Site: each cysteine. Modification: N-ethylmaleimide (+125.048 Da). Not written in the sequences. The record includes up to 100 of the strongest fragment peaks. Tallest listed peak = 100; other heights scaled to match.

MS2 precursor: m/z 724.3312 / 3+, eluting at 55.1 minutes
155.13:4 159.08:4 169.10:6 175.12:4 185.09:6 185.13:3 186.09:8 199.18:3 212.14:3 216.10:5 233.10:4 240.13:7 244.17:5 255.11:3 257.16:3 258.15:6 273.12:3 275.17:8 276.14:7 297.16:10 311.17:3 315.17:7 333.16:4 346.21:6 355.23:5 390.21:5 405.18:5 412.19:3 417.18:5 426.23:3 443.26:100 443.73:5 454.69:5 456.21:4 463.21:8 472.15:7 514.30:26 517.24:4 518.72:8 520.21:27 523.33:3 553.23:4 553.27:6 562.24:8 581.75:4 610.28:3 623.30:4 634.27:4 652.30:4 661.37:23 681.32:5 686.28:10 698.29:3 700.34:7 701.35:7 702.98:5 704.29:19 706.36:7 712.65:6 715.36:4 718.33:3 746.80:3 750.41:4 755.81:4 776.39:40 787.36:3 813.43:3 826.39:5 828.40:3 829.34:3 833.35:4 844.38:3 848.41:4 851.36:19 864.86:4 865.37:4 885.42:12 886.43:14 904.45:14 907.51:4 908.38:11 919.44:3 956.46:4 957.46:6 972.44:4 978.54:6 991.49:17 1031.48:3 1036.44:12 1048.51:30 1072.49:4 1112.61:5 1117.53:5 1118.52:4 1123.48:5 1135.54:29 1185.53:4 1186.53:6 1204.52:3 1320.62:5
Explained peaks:
275.17	y2 +QK
346.21	y3 +A
443.26	y4 +P
514.30	y5 +A
661.37	y6 +F
776.39	y7 +D
904.45	y8 +Q
991.49	y9 +S
1048.51	y10 +G
1135.54	y11 +S
1320.62	y13 +GQ
826.39	y16 2+ +PSF
276.14	b2 +M(+15.99)K
405.18	b3 +E
520.21	b4 +D
704.29	b6 +PS
851.36	b7 +F
908.38	b8 +G
454.69	b8 2+
1036.44	b9 +Q
518.72	b9 2+
1123.48	b10 +S
562.24	b10 2+
634.27	b12 2+ +GS
698.29	b13 2+ +Q
755.81	b14 2+ +D
829.34	b15 2+ +F
864.86	b16 2+ +A
257.16	y2-H2O
258.15	y2-NH3
426.23	y4-NH3
443.73	y8-H2O 2+
1031.48	y10-NH3
1117.53	y11-H2O
1118.52	y11-NH3
623.30	y12-H2O 2+
652.30	y13-NH3 2+
212.14	b2-CH4SO
456.21	b4-CH4SO
686.28	b6-H2O
787.36	b7-CH4SO
833.35	b7-H2O
417.18	b7-H2O 2+
844.38	b8-CH4SO
972.44	b9-CH4SO
553.23	b10-H2O 2+
581.75	b11-H2O 2+
746.80	b14-H2O 2+
718.33	precursor-H2O 3+
169.10	internal AP
185.09	internal PS
186.09	internal GQ
216.10	internal QS
240.13	internal APA
255.11	internal GQS-H2O
273.12	internal GQS
297.16	internal PAQ
333.16	internal FGQ
517.24	internal PSFGQ
865.37	b16 2+ isotope
Candidates, best first:
#1 M(+15.99)KEDPSFGQSGSQDFAPAQK: 0.99
Formula: C92H139N25O34S
Error: +3.7 ppm
Matched intensity: 74%
Bonds covered: 16 of 19
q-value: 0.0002
Neutral mass: 2169.972 Da
Probable co-eluting peptide: EMNDAGQFYTNR/2 at m/z 723.31, with y1 175.12, y3 390.21, y4 553.27, y5 700.34, y6 828.40, y7 885.42, y8 956.46, y10 1185.53

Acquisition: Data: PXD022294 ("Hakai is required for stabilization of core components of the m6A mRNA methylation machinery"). Species sampled: Drosophila melanogaster. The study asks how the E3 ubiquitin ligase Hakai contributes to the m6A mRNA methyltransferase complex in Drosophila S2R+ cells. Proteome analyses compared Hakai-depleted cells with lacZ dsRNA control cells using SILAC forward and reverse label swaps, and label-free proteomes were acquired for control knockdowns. Sample conditions: strain: S2R+; material: cells; silac mix: Hakai knockdown (heavy) vs lacZ control knockdown (light), forward. Peptides were generated by digestion with trypsin. Instrument and fragmentation method: Q Exactive Plus, HCD.